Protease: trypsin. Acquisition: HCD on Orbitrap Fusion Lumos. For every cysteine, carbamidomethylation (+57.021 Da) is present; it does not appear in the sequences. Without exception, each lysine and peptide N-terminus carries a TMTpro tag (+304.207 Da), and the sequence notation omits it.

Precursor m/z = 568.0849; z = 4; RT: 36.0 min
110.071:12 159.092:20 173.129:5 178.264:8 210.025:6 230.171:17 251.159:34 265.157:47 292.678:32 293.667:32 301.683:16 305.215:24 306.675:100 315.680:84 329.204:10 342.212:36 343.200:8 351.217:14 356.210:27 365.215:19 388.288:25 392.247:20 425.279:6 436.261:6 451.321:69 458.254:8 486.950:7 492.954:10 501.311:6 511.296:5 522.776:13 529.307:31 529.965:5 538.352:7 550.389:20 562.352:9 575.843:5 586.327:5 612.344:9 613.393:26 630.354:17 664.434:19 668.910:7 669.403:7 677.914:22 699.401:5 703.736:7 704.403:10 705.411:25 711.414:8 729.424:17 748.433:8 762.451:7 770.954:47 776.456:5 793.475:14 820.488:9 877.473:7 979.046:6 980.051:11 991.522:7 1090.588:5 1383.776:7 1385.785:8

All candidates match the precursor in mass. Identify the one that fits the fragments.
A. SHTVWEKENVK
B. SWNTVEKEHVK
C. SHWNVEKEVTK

Pick A, SHTVWEKENVK. Tally of matched b and y ions: 18 for A, 3 for B and 4 for C.

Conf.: very strong
Annotated peaks: {"306.675": "b3-H2O++", "315.680": "b3++", "451.321": "y1", "265.157": "b2++", "770.954": "y7++", "529.307": "b2", "356.210": "b4-H2O++", "613.393": "y5++", "305.215": "tag ion", "677.914": "y6++", "392.247": "b1", "159.092": "imm. W", "550.389": "y2", "664.434": "y3", "365.215": "b4++", "729.424": "b4", "630.354": "b3", "793.475": "y4", "522.776": "b6++", "110.071": "imm. H", "492.954": "b7+++", "562.352": "int. EK", "820.488": "y8++", "612.344": "b3-H2O", "711.414": "b4-H2O", "748.433": "int. WEK", "458.254": "b5++", "669.403": "y6-NH3++", "668.910": "y6-H2O++", "877.473": "int. WEKE", "501.311": "a2", "511.296": "b2-H2O"}